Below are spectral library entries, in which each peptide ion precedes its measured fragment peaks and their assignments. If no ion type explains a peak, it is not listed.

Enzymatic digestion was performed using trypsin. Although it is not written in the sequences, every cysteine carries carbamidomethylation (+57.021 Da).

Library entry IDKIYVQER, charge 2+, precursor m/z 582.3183
m=244.125 i=8 [internal-DK]
m=304.156 i=1 [y2]
m=339.197 i=5 [b3-H2O]
m=357.207 i=14 [b3]
m=432.216 i=11 [y3]
m=442.298 i=4 [a4]
m=452.282 i=7 [b4-H2O]
m=459.748 i=2 [y7-NH3^2+]
m=470.290 i=20 [b4]
m=516.766 i=2 [y8-H2O^2+]
m=520.273 i=4 [internal-DKIY]
m=531.281 i=26 [y4]
m=573.813 i=3 [p-NH3^2+]
m=633.357 i=3 [b5]
m=677.318 i=4 [y5-NH3]
m=694.346 i=100 [y5]
m=732.431 i=1 [b6]
m=807.432 i=52 [y6]
m=935.523 i=32 [y7]
m=1050.547 i=34 [y8]
m=1163.631 i=66 [p]
How sure: 0.99